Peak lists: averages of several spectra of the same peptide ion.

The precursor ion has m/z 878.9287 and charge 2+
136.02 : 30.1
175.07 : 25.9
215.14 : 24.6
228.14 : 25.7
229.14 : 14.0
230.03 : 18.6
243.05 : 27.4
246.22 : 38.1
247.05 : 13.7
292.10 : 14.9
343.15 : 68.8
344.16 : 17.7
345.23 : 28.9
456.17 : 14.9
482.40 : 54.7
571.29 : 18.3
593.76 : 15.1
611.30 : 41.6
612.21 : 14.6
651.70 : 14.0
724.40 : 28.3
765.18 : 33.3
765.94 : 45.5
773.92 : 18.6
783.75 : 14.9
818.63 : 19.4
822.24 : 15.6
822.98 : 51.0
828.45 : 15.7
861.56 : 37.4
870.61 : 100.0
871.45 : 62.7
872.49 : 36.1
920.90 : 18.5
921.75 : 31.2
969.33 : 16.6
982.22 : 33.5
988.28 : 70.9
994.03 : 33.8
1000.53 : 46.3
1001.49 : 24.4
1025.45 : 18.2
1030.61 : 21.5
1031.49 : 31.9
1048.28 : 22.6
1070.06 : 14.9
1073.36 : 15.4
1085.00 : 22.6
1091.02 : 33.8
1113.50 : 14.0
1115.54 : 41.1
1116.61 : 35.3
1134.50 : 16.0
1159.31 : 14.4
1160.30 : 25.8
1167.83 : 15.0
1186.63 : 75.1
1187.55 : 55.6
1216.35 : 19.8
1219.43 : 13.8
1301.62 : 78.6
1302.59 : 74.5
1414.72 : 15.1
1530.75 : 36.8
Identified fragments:
ion	m/z
y1 +R	175.07
y2 +A	246.22
y3 +V	345.23
y4 +H	482.40
y5 +E	611.30
y6 +L	724.40
y7 +F	871.45
y8 +E	1000.53
y9 +D	1115.54
y10 +A	1186.63
y10(2+)	593.76
y11 +D	1301.62
y12 +L	1414.72
b2 +IN	228.14
b3 +D	343.15
b4 +L	456.17
b5 +D	571.29
y5 13C	612.21
y7 13C	872.49
y8 13C	1001.49
y9 13C	1116.61
y10 13C	1187.55
y11 13C	1302.59
Peptide call: INDLDADEFLEHVAR (0.99)
Modifications: none
Formula: C76H117N21O27
Monoisotopic mass: 1755.8428 Da
Matched intensity: 46%
Bond coverage: 13 of 14
From protein: Endo-type membrane-bound lytic murein transglycosylase A (emtA, P0C960)
Protein positions: 168-182
Species: Escherichia coli
Order not fixed by the main ion series: I1-N2

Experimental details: The sample derives from Escherichia coli. MS2 fragmentation method: HCD. Low-resolution MS/MS; allow 0.5 m/z on fragment masses.